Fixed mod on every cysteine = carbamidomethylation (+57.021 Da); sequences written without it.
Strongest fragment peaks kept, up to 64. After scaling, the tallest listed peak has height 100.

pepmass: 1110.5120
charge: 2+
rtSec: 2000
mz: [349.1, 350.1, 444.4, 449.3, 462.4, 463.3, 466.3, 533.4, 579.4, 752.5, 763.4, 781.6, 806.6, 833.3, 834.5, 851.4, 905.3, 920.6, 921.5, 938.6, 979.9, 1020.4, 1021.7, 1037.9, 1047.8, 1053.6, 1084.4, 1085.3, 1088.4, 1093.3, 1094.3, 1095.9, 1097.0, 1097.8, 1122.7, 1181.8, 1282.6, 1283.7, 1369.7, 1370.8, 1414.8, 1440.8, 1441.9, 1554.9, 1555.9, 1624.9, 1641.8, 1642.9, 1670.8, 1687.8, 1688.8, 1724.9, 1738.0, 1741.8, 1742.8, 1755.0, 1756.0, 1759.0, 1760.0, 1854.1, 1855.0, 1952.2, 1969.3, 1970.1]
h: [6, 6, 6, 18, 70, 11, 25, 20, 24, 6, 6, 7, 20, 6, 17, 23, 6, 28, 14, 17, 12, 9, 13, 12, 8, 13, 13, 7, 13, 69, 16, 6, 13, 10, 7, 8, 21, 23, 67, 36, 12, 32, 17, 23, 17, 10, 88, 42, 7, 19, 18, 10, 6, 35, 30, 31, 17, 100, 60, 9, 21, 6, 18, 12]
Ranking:
#1 NHDVISNASCTTNCLAPFAK 0.99
Modifications: only the fixed ones; Bonds covered: 14 of 19; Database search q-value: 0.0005; Species: Bacillus subtilis; Neutral mass: 2219.009 Da; Residues whose order the peaks leave open: H2-D3, T12-N13, C14-L15, P17-A19
Identified fragments:
* 349.1 = b3-18
* 350.1 = b3-17
* 444.4 = y4-18
* 449.3 = b4-17
* 462.4 = y4
* 463.3 = y4 isotope
* 466.3 = b4
* 533.4 = y5
* 579.4 = b5
* 752.5 = a7
* 763.4 = b7-17
* 806.6 = y7
* 834.5 = b8-17
* 851.4 = b8
* 920.6 = y8 or b9-18
* 938.6 = b9
* 1021.7 = y9
* 1037.9 = b19(2+)
* 1053.6 = y19(2+)
* 1122.7 = y10
* 1181.8 = b11-18
* 1282.6 = y11 or b12-18
* 1283.7 = b12-17
* 1369.7 = y12
* 1370.8 = y12 isotope
* 1414.8 = b13
* 1440.8 = y13
* 1441.9 = y13 isotope
* 1554.9 = y14
* 1555.9 = y14 isotope
* 1624.9 = y15-17
* 1641.8 = y15
* 1642.9 = y15 isotope
* 1670.8 = b15-17
* 1687.8 = b15
* 1688.8 = b15 isotope
* 1738.0 = y16-17
* 1741.8 = b16-17
* 1742.8 = b16-17 isotope
* 1755.0 = y16
* 1756.0 = y16 isotope
* 1759.0 = b16
* 1760.0 = b16 isotope
* 1854.1 = y17

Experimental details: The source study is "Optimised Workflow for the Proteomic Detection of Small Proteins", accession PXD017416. Source organism: Bacillus subtilis subsp. subtilis str. 168. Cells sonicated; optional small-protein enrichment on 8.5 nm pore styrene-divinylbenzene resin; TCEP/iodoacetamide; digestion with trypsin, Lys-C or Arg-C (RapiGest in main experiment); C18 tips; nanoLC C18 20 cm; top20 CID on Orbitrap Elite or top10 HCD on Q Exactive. Recorded for this sample: strain: 168 trp+; material: cells (intracellular proteins); extract: Lys-C digest; method: LTQ Orbitrap Elite, CID. The peptides come from proteins digested with trypsin. Fragment ions were generated by CID. The fragment scans are low resolution (about ±0.5 m/z).